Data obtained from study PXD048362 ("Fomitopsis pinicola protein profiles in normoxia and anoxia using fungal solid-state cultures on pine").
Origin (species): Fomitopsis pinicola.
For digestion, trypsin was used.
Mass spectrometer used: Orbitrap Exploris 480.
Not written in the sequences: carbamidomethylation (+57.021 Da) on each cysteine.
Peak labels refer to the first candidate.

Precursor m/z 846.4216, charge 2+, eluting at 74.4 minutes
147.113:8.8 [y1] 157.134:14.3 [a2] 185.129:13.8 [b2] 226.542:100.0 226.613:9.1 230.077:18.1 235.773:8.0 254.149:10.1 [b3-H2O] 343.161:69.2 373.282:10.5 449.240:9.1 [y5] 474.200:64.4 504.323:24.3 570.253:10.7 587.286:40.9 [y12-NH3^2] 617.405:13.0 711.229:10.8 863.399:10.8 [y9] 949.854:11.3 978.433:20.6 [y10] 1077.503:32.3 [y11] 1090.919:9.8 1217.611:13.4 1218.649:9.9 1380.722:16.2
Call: ALSETIVDALDDSGSAK
Match confidence: highly likely, 85%
Modifications: none; Chemical formula: C70H118N18O30; Calculated mass: 1690.8261 Da; Share of listed intensity explained: 29%; Neutral mass: 1690.829 Da; Order taken from the database: A1-L2, S3-I6, A9-D12, S13-A16